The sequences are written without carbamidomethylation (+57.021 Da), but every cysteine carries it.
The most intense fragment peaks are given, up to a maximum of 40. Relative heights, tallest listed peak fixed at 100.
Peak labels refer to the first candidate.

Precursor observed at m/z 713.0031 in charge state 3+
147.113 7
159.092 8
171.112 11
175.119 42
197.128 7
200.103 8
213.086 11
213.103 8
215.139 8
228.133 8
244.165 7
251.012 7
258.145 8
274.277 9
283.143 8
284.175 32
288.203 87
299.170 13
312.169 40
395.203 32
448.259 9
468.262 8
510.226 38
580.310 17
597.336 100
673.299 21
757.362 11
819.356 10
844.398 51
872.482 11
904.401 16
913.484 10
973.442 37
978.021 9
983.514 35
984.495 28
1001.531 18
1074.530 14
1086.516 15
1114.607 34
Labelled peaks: {"175.119": "y1 +R", "288.203": "y2 +L", "597.336": "y5 +PPD", "299.170": "y5^2", "757.362": "y6 +C", "844.398": "y7 +S", "973.442": "y8 +E", "1086.516": "y9 +L", "580.310": "y5-NH3", "200.103": "int(QA)", "213.086": "int(PD)"}
Candidate peptides:
#1 AMMQELQAFLESCPPDLR selected as M+1, probable
Modified residues: only the fixed ones
Theoretical neutral mass: 2134.9850 Da
Explained intensity: 46%
Source protein: AP-1 complex subunit gamma-like 2 (AP1G2, O75843)
Protein positions: 381-398
Taxon: Homo sapiens
Order not fixed by the main ion series: A1-F9, P14-D16

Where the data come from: The sample analysed here came from Homo sapiens. Protease for the digest: trypsin. How were the ions fragmented? By HCD.